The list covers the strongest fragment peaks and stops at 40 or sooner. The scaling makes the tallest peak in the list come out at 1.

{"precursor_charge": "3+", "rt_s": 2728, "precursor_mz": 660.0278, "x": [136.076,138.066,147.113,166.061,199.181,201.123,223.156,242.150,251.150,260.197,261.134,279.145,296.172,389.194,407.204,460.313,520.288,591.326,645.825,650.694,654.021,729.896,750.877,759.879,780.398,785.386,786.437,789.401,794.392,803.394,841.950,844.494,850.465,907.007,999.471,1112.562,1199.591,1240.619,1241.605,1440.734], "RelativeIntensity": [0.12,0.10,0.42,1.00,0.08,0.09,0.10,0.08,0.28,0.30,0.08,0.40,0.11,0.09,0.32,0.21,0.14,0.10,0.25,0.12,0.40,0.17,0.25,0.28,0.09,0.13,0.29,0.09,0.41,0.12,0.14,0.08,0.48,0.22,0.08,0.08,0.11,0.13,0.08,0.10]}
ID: [Formyl]-HLQLAIRGDEELDSLIK
Est. probability: 85%
Also possible: none of these (15%)
Elemental formula: C86H144N24O29 | Theoretical neutral mass: 1977.0531 Da | Error: +4.3 ppm | Intensity explained: 81% | Bonds covered: 10 of 16 | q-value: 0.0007 | Measured neutral mass: 1977.062 Da | Residues whose order the peaks leave open: I6-E11, L12-D13
Fragment matches: a1 = 138.066, y1 = 147.113, b1 = 166.061, internal-SL = 201.123, internal-LQ = 242.150, a2 = 251.150, y2 = 260.197, b2-H2O = 261.134, b2 = 279.145, b3-H2O = 389.194, b3 = 407.204, y4 = 460.313, b4 = 520.288, b5 = 591.326, b11++ = 645.825, precursor-H2O+++ = 654.021, y13++ = 729.896, b13-H2O++ = 750.877, b13++ = 759.879, y14++ = 786.437, b14-H2O++ = 794.392, b14++ = 803.394, y15-NH3++ = 841.950, y15++ = 850.465, y16++ = 907.007

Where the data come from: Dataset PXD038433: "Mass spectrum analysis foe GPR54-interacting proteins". Material from Mus musculus was analysed. Anti-Gpr54 co-IP from RAW264.7 whole-cell lysates; on-bead urea/DTT/iodoacetamide, trypsin digestion; nanoLC C18 (15 cm MagicC18) 100 min acetonitrile gradient; Q Exactive data-dependent top-10 MS/MS; Proteome Discoverer label-free search. Conditions of this sample: strain: RAW264.7; material: macrophage cell line whole-cell lysate; time: 20 minutes; extract: anti-Gpr54 immunoprecipitation, on-bead tryptic digest. Proteins were digested with trypsin. Measured on Q Exactive (HCD).